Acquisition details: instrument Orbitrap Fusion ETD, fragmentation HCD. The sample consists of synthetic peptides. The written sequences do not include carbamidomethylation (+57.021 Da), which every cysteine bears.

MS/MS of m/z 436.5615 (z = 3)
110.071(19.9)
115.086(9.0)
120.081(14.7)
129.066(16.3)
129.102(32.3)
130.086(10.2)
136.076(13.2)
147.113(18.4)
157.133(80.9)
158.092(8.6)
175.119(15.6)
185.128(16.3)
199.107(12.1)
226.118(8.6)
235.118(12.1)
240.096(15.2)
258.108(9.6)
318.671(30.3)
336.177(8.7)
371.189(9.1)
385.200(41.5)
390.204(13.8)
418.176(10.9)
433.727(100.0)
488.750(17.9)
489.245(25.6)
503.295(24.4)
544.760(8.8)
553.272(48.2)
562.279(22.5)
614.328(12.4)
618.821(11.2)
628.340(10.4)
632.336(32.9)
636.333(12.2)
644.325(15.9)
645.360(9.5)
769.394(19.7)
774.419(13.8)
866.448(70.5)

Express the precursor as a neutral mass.
1306.663 Da = 3 × (m/z − 1.00728).

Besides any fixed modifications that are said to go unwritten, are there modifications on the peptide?
Modifications to report: none.

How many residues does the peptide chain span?
Residue count: 11.

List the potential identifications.
* ALEQPHEISQR: 0.99

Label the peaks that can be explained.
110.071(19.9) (immonium H)
115.086(9.0) (unassigned)
120.081(14.7) (unassigned)
129.066(16.3) (unassigned)
129.102(32.3) (unassigned)
130.086(10.2) (unassigned)
136.076(13.2) (unassigned)
147.113(18.4) (unassigned)
157.133(80.9) (a2)
158.092(8.6) (y1-NH3)
175.119(15.6) (y1)
185.128(16.3) (b2)
199.107(12.1) (unassigned)
226.118(8.6) (internal QP)
235.118(12.1) (internal PH)
240.096(15.2) (internal EQ-H2O)
258.108(9.6) (internal EQ)
318.671(30.3) (unassigned)
336.177(8.7) (unassigned)
371.189(9.1) (internal LEQ)
385.200(41.5) (y6^2+)
390.204(13.8) (unassigned)
418.176(10.9) (unassigned)
433.727(100.0) (y7^2+)
488.750(17.9) (y8-H2O^2+)
489.245(25.6) (y8-NH3^2+)
503.295(24.4) (y4)
544.760(8.8) (unassigned)
553.272(48.2) (y9-H2O^2+)
562.279(22.5) (y9^2+)
614.328(12.4) (y5-H2O)
618.821(11.2) (y10^2+)
628.340(10.4) (unassigned)
632.336(32.9) (y5)
636.333(12.2) (unassigned)
644.325(15.9) (unassigned)
645.360(9.5) (unassigned)
769.394(19.7) (y6)
774.419(13.8) (unassigned)
866.448(70.5) (y7)

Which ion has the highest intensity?
Ion y7^2+ is the peak at m/z 433.727: the last 7 residues (PHEISQR), charge 2+.